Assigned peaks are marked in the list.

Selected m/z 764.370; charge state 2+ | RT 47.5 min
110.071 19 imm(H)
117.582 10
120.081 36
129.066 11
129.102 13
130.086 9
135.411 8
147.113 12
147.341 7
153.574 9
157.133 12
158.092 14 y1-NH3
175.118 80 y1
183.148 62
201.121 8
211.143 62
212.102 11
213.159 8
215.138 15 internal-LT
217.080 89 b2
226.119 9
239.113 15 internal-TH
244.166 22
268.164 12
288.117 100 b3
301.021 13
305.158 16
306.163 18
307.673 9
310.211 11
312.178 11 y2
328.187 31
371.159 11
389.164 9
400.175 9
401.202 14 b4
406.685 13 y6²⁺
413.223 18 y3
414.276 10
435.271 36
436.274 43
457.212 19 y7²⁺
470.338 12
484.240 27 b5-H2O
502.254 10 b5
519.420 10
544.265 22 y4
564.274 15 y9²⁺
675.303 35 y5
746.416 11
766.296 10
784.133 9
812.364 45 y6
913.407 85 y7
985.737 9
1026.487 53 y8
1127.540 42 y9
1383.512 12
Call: TDALTITHMMTHR
How sure: 0.99
Chemical formula: C63H106N20O20S2
Share of listed intensity explained: 55%
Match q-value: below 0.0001
Precursor neutral mass: 1526.725 Da
Order not shown by the fragments: T1-D2

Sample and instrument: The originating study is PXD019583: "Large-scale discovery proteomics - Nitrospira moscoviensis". Sample from Nitrospira moscoviensis. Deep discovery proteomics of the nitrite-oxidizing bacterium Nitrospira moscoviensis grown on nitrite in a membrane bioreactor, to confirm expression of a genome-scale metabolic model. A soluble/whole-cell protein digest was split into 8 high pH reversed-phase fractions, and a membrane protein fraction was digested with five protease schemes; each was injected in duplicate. Experimental condition: run type: fraction series; strain: M-1; genome: NZ_CP011801.1; material: cells; medium: NOB mineral salts medium with nitrite; setting: membrane bioreactor, steady state; extract: soluble protein fraction, high pH reversed-phase fractionated; fraction: high pH fraction 6. Digested with trypsin. The data come from Q Exactive.